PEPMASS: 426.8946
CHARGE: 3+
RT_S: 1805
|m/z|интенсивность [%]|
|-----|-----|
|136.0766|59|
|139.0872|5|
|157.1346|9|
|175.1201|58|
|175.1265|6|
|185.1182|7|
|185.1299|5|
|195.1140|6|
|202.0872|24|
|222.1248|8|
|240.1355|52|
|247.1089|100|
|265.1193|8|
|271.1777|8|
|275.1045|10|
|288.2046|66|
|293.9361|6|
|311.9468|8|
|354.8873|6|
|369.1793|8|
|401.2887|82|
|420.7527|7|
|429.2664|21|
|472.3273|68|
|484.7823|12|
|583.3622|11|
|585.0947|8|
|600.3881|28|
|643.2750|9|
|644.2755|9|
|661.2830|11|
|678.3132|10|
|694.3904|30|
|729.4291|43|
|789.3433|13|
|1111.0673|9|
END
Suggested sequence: EYEKEQALIR
Chance of being right: 0.99
Mods: none | Molecular formula: C56H91N15O19 | Calculated monoisotopic mass: 1277.6616 Da | Precursor error: +0.3 ppm | Bond coverage: 7 of 9 | Source protein: Titin (Ttn, A2ASS6) | Observed mass: 1277.662 Da | Stretches of unproven order: E1-E3
Fragment ions: 136.0766 Y immonium; 157.1346 internal-AL-CO; 175.1201 y1; 185.1299 internal-AL; 265.1193 a2; 271.1777 y2-NH3; 275.1045 b2-H2O; 288.2046 y2; 401.2887 y3; 420.7527 y7-NH3 2+; 429.2664 y7 2+; 472.3273 y4; 484.7823 y8-H2O 2+; 583.3622 y5-NH3; 600.3881 y5; 661.2830 b5-H2O; 729.4291 y6; 789.3433 b6-H2O

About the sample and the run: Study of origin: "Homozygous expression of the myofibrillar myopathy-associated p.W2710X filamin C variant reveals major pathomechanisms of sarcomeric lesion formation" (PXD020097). organism=Mus musculus. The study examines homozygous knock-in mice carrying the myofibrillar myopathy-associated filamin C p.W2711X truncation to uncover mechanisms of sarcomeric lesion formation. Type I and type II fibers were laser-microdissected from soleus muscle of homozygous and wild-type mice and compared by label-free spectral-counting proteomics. Sample details: material: soleus muscle fiber sarcoplasm, laser-microdissected; extract: tryptic digest. The digest was prepared with trypsin. The instrument in this experiment was Q Exactive.